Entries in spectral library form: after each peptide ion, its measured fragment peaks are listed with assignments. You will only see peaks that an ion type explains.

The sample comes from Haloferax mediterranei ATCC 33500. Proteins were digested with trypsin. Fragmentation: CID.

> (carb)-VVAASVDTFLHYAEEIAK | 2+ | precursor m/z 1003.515
72.079 116 Imm-V
86.095 163 Imm-L/I
101.106 193 Imm-K
130.084 124 y1-NH3
143.081 840 b1
147.115 317 y1
218.147 501 y2
242.149 999 b2
313.187 976 b3
331.240 294 y3
384.225 625 b4
453.247 525 b5-H2O
460.276 244 y4
471.257 200 b5
552.307 516 b6-H2O
570.314 189 b6
660.350 151 y6
786.392 149 b8
811.920 291 y14 2+
823.412 196 y7
882.946 321 y16 2+
932.472 536 y17 2+
960.469 239 y8
994.495 174 precursor-H2O 2+
995.011 316 precursor-NH3 2+
1046.531 181 b10
1073.547 275 y9
1183.603 119 b11
1220.618 156 y10
1321.677 247 y11
1436.702 131 y12
1622.815 170 y14
1675.816 163 b15
1693.850 183 y15
Confidence: highly likely

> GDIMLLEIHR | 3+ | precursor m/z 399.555
86.095 999 Imm-L/I
104.050 121 Imm-M
110.072 32 Imm-H
145.059 122 a2
156.592 26 y2 2+
175.116 39 y1
213.132 73 y3 2+
243.133 35 int LE
245.131 135 int IM
251.149 119 int IH
286.138 93 b3
294.165 89 y2-H2O
334.202 70 y5 2+
342.205 148 y8 3+
390.740 249 y6 2+
425.260 150 y3
456.256 215 y7 2+
512.804 137 y8 2+
554.307 170 y4
625.329 31 b6-H2O
667.387 222 y5
780.476 124 y6
Confidence: almost certain

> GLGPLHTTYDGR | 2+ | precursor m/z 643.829
86.094 300 Imm-L/I
136.074 388 Imm-Y
143.118 375 a2
232.141 798 y2
416.192 646 y7-H2O 2+
425.200 367 y7 2+
510.225 216 y4
521.253 232 y9-H2O 2+
558.776 646 y10 2+
559.273 722 y10 2+ M+1
575.326 812 b6
611.279 556 y5
634.823 287 precursor-H2O 2+
635.325 863 precursor-NH3 2+
676.365 222 b7
712.316 999 y6
1055.513 394 b10
1116.553 247 y10
Confidence: almost certain